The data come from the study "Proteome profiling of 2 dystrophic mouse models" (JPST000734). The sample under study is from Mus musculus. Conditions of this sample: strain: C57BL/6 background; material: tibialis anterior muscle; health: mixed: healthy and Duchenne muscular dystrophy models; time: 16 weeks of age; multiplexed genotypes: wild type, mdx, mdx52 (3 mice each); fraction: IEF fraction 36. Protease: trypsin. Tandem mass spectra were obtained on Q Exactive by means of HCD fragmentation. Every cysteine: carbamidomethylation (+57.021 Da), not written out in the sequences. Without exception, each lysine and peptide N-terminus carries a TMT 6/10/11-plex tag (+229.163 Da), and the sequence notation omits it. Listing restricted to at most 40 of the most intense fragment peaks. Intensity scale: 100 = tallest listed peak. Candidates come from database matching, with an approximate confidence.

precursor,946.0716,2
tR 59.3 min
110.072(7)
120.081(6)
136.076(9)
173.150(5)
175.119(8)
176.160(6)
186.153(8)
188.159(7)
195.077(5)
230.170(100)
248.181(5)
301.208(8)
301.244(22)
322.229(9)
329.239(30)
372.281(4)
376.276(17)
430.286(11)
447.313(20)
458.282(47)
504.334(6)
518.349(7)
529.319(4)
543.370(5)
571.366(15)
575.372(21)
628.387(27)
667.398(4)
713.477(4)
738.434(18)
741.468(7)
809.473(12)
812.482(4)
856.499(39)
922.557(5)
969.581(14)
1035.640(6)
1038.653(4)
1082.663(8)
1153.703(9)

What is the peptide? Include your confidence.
{"VELGIDLLAYGAKA": "confident"}

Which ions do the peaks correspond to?
immonium Y at 136.076, tag ion at 230.170, a1 at 301.244, b1 at 329.239, a2 at 430.286, y2 at 447.313, b2 at 458.282, y3 at 518.349, a3 at 543.370, b3 at 571.366, y4 at 575.372, b4 at 628.387, a5 at 713.477, y5 at 738.434, b5 at 741.468, y6 at 809.473, b6 at 856.499, y7 at 922.557, b7 at 969.581, y8 at 1035.640, b8 at 1082.663, b9 at 1153.703

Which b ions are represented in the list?
b1, b2, b3, b4, b5, b6, b7, b8 and b9.